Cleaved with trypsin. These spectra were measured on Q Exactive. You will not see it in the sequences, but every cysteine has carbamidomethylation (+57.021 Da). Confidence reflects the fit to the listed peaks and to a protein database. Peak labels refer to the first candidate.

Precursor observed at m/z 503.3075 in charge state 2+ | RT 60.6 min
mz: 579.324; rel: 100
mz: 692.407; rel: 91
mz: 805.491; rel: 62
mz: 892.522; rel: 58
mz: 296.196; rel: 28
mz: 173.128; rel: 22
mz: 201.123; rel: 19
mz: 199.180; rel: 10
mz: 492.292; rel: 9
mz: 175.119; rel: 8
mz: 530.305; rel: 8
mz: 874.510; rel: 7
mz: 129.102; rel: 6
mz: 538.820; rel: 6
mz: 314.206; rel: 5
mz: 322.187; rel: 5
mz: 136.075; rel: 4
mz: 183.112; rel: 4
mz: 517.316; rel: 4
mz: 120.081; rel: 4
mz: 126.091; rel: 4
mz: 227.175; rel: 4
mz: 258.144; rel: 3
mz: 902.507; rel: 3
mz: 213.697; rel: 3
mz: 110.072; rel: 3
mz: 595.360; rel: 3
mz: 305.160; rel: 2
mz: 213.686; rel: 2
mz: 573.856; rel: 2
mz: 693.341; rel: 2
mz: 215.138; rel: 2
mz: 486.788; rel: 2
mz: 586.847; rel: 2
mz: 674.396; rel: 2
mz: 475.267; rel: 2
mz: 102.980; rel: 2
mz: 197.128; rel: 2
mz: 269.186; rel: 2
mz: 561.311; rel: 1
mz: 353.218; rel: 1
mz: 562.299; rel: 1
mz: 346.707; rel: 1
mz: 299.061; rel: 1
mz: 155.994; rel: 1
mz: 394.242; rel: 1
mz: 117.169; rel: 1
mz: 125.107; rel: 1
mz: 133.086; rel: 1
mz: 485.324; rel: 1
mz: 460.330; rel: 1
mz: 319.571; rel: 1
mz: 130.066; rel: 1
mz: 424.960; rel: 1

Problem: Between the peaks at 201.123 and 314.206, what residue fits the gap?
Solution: They sit 113.083 apart, and that matches leucine or isoleucine (L/I) (residue mass 113.084).

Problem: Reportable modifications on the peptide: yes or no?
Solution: Yes, as follows: acetylation on K6.

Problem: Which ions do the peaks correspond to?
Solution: 175.119 -> y1 +R; 322.187 -> y2 +F; 492.292 -> y3 +K(ac); 579.324 -> y4 +S; 692.407 -> y5 +L; 346.707 -> y5^2; 805.491 -> y6 +L; 892.522 -> y7 +S; 201.123 -> b2 +LS; 314.206 -> b3 +L; 305.160 -> y2-NH3; 475.267 -> y3-NH3; 561.311 -> y4-H2O; 562.299 -> y4-NH3; 674.396 -> y5-H2O; 394.242 -> y6-H2O^2; 874.510 -> y7-H2O; 183.112 -> b2-H2O; 296.196 -> b3-H2O; 173.128 -> a2; 199.180 -> int LL-CO; 227.175 -> int LL; 258.144 -> int SK(ac); 120.081 -> immonium F; 126.091 -> immonium K(ac)-NH3

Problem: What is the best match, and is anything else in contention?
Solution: LSLLSK(ac)FR, very high, 98%

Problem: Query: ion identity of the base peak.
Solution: The signal at m/z 579.324 corresponds to y4, namely the last 4 residues (SKFR), charge 1+.

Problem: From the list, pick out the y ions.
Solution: y1, y2, y3, y4, y5, y6 and y7.

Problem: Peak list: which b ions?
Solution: b2 and b3.